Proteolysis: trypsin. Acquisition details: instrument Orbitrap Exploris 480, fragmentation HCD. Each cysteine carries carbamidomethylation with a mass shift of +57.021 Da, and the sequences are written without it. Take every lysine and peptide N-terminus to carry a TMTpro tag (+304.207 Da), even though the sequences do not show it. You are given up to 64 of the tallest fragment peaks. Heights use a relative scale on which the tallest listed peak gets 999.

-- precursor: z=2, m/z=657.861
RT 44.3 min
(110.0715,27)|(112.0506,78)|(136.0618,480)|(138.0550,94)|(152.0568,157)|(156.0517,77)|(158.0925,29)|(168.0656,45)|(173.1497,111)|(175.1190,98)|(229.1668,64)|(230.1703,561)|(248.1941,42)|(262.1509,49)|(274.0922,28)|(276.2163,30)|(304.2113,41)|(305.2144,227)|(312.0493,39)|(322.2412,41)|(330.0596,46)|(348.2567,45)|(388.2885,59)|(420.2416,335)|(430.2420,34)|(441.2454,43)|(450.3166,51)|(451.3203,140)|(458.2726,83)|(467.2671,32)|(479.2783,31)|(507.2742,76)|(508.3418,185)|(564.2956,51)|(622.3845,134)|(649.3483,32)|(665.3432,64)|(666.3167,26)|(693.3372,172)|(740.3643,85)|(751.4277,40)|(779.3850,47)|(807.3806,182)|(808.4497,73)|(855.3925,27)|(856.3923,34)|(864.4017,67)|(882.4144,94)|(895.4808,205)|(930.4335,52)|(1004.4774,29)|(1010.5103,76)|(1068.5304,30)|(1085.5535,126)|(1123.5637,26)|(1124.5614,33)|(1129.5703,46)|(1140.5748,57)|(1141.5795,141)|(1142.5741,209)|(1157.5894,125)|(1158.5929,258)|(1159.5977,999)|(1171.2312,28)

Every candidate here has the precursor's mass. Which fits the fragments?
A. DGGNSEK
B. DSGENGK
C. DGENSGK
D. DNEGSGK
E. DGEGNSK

B. Matching b and y ions: 4 for A, 12 for B, 6 for C, 6 for D and 4 for E.

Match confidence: confident
Fragment annotation: tag ion (305.2144), b1 (420.2416), y1 (451.3203), a2 (479.2783), b2 (507.2742), y2 (508.3418), b3 (564.2956), y3 (622.3845), precursor-17^2 (649.3483), a4 (665.3432), b4 (693.3372), y4 (751.4277), a5 (779.3850), b5 (807.3806), y5 (808.4497), b6 (864.4017), y6 (895.4808)